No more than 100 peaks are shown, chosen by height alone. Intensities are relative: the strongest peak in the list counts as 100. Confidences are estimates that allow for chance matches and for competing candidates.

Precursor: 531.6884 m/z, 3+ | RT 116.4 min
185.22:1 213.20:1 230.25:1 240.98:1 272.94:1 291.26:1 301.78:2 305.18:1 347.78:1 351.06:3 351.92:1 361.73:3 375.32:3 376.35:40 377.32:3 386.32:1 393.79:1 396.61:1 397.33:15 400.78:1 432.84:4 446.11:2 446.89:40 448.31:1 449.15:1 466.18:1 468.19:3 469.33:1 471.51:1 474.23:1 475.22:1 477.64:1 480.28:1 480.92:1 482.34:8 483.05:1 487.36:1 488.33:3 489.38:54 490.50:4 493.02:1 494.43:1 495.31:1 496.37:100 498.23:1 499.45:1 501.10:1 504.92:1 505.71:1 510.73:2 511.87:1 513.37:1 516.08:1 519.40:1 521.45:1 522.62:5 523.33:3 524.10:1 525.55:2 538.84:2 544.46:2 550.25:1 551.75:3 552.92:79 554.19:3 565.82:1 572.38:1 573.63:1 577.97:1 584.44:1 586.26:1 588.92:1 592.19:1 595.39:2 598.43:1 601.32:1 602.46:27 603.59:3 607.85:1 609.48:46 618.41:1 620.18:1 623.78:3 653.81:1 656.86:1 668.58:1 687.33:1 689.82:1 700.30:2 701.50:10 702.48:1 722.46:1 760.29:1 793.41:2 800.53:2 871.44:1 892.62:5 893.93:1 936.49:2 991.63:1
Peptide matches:
  [TMT6plex]-LHELAVVLIK[TMT6plex] (0.99)
PTMs: a TMT 6/10/11-plex tag on the N-terminus and a TMT 6/10/11-plex tag on K10; Calculated monoisotopic mass: 1592.0431 Da; Intensity explained: 80%; Cleavages seen: 6 of 9; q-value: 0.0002; Precursor neutral mass: 1592.043 Da
Fragment annotation: 301.78: y3²⁺ | 361.73: b4²⁺ | 376.35: y1 | 377.32: y1 iso1 | 397.33: b5²⁺ | 446.89: b6²⁺ | 489.38: y2 | 490.50: y2 iso1 | 496.37: b7²⁺ | 552.92: b8²⁺ | 602.46: y3 | 603.59: y3 iso1 | 609.48: b9²⁺ or b3 | 701.50: y4 | 702.48: y4 iso1 | 800.53: y5 | 892.62: b6

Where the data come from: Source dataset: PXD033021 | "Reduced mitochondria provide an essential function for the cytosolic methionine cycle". The sample is from Paratrimastix pyriformis. Sample conditions: material: cells; tmt channels: differential centrifugation subcellular fractions (LOPIT). Peptides were generated by digestion with trypsin. Spectra were recorded on Orbitrap Fusion using CID fragmentation. Low-resolution MS/MS; allow 0.5 m/z on fragment masses.